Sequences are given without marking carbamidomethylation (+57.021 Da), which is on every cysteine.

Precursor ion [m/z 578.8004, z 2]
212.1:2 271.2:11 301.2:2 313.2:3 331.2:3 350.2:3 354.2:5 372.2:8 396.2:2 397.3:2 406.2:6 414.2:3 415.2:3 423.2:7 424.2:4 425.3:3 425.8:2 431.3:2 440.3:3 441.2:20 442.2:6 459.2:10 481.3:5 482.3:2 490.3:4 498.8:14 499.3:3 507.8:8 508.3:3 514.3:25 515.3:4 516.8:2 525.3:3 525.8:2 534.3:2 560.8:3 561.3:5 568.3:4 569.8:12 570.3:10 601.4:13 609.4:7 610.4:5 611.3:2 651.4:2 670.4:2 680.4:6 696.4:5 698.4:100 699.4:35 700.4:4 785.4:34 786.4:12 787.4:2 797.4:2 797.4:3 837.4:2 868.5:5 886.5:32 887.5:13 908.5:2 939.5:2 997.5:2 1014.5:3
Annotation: 271.2 is b3, 354.2 is b4-H2O, 372.2 is b4, 441.2 is b5-H2O, 459.2 is b5, 498.8 is b11++ or y11-H2O++, 507.8 is y11++, 514.3 is y6, 515.3 is y6 13C, 569.8 is parent-H2O++, 601.4 is y7, 680.4 is y8-H2O, 698.4 is y8, 699.4 is y8 13C, 785.4 is y9, 786.4 is y9 13C, 886.5 is y10, 887.5 is y10 13C, 939.5 is b10, 997.5 is y11-NH3, 1014.5 is y11
Best hit: AAQTSPSPKAGAA (very high)
Elemental formula: C48H81N15O18
Monoisotopic mass: 1155.5884 Da
Precursor error: -1.9 ppm
Matched intensity: 72%
Backbone bonds with an ion: 7 of 12
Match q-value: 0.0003
Taxon: Homo sapiens
Cleavage: one end was not made by the enzyme

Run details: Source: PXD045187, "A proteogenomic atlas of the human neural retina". The sample is from Homo sapiens. Experimental condition: material: neural retina; clinical group: healthy (no visual impairment). Enzyme: chymotrypsin. Measurements were performed with timsTOF Pro 2 as the instrument. Fragment m/z values are accurate only to about 0.5.